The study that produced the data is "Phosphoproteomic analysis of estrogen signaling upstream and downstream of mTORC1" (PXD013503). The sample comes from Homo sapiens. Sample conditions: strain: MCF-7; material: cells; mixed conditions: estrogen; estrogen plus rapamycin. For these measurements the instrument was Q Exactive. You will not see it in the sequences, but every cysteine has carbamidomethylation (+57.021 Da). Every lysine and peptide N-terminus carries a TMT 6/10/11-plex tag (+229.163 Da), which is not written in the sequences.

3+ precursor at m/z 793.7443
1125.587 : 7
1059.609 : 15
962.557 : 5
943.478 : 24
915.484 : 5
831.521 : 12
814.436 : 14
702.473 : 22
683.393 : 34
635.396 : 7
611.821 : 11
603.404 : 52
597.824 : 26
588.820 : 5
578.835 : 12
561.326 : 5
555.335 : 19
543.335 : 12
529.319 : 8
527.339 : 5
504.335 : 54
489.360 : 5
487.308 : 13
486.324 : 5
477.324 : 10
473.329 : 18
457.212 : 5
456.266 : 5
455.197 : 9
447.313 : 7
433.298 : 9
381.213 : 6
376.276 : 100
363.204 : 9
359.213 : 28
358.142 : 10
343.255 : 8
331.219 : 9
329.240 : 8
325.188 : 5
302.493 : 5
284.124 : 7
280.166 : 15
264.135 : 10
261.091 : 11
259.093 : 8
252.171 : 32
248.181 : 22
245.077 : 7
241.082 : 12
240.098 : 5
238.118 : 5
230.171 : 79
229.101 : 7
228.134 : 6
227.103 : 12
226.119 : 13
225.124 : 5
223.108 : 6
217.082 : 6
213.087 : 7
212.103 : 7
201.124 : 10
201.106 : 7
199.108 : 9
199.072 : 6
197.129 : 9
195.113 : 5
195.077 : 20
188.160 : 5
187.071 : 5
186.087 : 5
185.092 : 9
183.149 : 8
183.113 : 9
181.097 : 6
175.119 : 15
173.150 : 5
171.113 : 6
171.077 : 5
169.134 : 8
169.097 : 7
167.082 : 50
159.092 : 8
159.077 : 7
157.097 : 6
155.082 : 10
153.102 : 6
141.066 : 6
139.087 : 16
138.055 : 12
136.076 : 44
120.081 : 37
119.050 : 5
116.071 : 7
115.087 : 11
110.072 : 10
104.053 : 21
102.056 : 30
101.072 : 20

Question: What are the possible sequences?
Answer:
- EPVQMELS[+79.9663]PPMEVVQK, probability 0.99

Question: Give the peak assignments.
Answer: 101.072 -> imm Q, 102.056 -> imm E, 104.053 -> imm M, 230.171 -> tag ion, 325.188 -> int(PVQ), 331.219 -> a1, 358.142 -> int(PME), 359.213 -> b1, 376.276 -> y1, 455.197 -> int(PPME), 456.266 -> b2, 457.212 -> int(PMEV), 486.324 -> y2-H2O, 487.308 -> y2-NH3, 504.335 -> y2, 527.339 -> a3, 555.335 -> b3, 578.835 -> y8++, 603.404 -> y3, 683.393 -> b4, 702.473 -> y4, 814.436 -> b5, 831.521 -> y5, 915.484 -> a6, 943.478 -> b6, 962.557 -> y6, 1059.609 -> y7, 1125.587 -> b8-H3PO4

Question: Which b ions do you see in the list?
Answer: b1, b2, b3, b4, b5 and b6.

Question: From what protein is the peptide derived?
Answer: RE1-silencing transcription factor (REST, Q13127), residues 727 to 742.

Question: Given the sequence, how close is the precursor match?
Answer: The error is +3.3 ppm relative to the theoretical m/z of 793.7417.

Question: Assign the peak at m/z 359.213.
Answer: m/z 359.213, ion b1, the first residue (E), charge 1+.